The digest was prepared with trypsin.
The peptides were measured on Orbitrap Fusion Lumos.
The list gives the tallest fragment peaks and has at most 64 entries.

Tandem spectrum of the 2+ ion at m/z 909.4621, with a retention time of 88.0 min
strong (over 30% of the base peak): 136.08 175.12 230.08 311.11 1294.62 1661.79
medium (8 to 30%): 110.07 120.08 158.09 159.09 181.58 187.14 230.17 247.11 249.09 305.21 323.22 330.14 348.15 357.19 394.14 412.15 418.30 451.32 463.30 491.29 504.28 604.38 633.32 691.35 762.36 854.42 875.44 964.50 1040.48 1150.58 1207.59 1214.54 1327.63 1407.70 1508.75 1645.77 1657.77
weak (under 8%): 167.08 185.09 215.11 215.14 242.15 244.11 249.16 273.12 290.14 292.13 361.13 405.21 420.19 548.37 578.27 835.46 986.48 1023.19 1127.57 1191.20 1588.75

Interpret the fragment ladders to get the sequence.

Precursor: m/z 909.4621; charge: 2+; neutral mass: 1816.910 Da.

y series read C-terminus first; origin at water plus a proton (19.018):
y1 175.12: +156.10 = R
y ion 578.27: +403.15 = a gap (residues unknown)
y ion 691.35: +113.08 = L/I
y ion 854.42: +163.07 = Y
y ion 1040.48: +186.06 = a gap (could be W, or A + D, or E + G, in either order)
y ion 1214.54: +174.06 = possibly S + S
y ion 1327.63: +113.09 = L/I
What remains between the final y ion and the whole peptide (MH+)? 490.29 = W with the terminal +304.21

b series read N-terminus first; origin at a proton (1.007):
b1 491.29: +490.28 = W with the terminal +304.21
b2 604.38: +113.09 = L/I
b ion 835.46: +231.08 = a gap (could be A + C(+57.02), in either order)
b ion 964.50: +129.04 = E
b ion 1127.57: +163.07 = Y

Across the two ladders, b 835.46 to the complement of y 1040.48: 57.02 = G

These singly charged ions give only part of the sequence: [TMTpro]-WL[174.06]GEYL[403.15]R. Read L as L or I.

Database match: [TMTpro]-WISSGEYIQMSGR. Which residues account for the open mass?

- SS: calculated 174.064, observed 174.06
- QMSG: calculated 403.153, observed 403.15
Its calculated mass is 1816.910 Da, and the precursor gives 1816.910.

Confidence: 99%
Assigned peaks:
- y1, 175.12
- imm(Y), 136.08
- whole tag, 305.21
- b6, 964.50
- b1, 491.29
- a1, 463.30
- y12, 1327.63
- y7, 854.42
- y11, 1214.54
- b2, 604.38
- y1-NH3, 158.09
- y6, 691.35
- y9, 1040.48
- imm(W), 159.09
- b7, 1127.57
- y5, 578.27
- b5, 835.46
- YIQ internal, 405.21
- y2-NH3, 215.11
- SSGE internal, 361.13